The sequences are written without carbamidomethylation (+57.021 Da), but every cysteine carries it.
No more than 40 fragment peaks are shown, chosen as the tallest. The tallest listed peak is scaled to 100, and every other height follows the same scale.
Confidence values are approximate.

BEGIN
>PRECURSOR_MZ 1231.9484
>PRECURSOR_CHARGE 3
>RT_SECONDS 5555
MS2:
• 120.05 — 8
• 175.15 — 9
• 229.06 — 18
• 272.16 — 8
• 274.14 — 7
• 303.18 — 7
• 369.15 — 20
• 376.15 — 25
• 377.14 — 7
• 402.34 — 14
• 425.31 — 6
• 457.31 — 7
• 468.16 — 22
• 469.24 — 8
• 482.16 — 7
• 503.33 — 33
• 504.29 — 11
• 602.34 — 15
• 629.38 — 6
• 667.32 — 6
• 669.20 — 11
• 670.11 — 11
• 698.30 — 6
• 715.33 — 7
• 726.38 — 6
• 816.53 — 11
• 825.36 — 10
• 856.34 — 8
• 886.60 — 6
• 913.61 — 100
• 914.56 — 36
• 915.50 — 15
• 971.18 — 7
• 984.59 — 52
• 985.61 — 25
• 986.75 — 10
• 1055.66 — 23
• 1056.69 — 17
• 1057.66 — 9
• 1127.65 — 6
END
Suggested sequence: NNFFGSAPLRN[+0.9840]DTNVFTSTGGTGPNAAAPTLVTGAVR - very low / NNFFGSAPLRNDTN[+0.9840]VFTSTGGTGPNAAAPTLVTGAVR - very low / NNFFGSAPLRNDTNVFTSTGGTGPN[+0.9840]AAAPTLVTGAVR - very low / NNFFGSAPLR[+0.9840]NDTNVFTSTGGTGPNAAAPTLVTGAVR - very low
Interpreted peaks, taking the likeliest candidate:
Imm-F	120.05
y_1	175.15
b_2	229.06
y_2	274.14
b_3	376.15
b_3 M+1	377.14
y_4	402.34
y_9²⁺	457.31
y_5	503.33
y_5 M+1	504.29
y_6	602.34
b_6	667.32
y_7	715.33
y_8	816.53
b_15²⁺	825.36
y_9	913.61
y_9 M+1	914.56
y_10	984.59
y_10 M+1	985.61
y_11	1055.66
y_11 M+1	1056.69

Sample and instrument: Species listed for the study: Rhizobium sp. Leaf68 and Sphingomonas sp. Leaf257. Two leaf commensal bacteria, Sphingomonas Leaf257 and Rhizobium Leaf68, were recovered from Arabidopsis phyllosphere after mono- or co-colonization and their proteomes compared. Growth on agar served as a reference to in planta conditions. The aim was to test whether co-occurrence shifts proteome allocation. Protease: trypsin. Recorded with HCD fragmentation (instrument: Orbitrap Fusion). Fragment tolerance: 0.5 m/z.